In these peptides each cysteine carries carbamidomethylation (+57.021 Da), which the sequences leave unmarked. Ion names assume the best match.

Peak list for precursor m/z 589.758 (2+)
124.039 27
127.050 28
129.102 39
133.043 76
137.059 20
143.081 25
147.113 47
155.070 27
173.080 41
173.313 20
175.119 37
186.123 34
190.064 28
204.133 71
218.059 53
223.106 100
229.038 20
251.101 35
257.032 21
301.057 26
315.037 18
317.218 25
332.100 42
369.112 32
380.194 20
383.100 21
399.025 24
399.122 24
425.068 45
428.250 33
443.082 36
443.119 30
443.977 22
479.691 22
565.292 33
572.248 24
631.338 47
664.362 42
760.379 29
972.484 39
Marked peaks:
ion	m/z
y1 +K	147.113
y2 +G	204.133
y3 +L	317.218
y6 +ADQ	631.338
y7 +E	760.379
b2 +CG	218.059
b3 +N	332.100
y1-H2O	129.102
y2-H2O	186.123
y4-NH3	428.250
a1	133.043
a2	190.064
Leading candidate: CGNSEADQLGK (confidence 0.99)
Modified residues: only the fixed ones | Share of listed intensity explained: 38% | Backbone bonds with an ion: 7 of 10 | From protein: Cyclin-dependent kinase 4 (CDK4, P11802) | Position in protein: 215-225 | Peptide ends: one end was not made by the enzyme | Order taken from the database: C1-G2, A6-Q8

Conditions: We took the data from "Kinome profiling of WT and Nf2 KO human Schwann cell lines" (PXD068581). Taxon: Homo sapiens. Conditions of this sample: strain: hTERT ipn02.3 2lambda Schwann cell line; material: cultured Schwann cells; genotype: NF2 knockout; clone: NF2 knockout clone 3; medium: DMEM with 10% fetal bovine serum; extract: multiplexed kinase inhibitor bead (MIB) enrichment. Digest: trypsin. Precursors were fragmented using HCD; instrument: Q Exactive HF.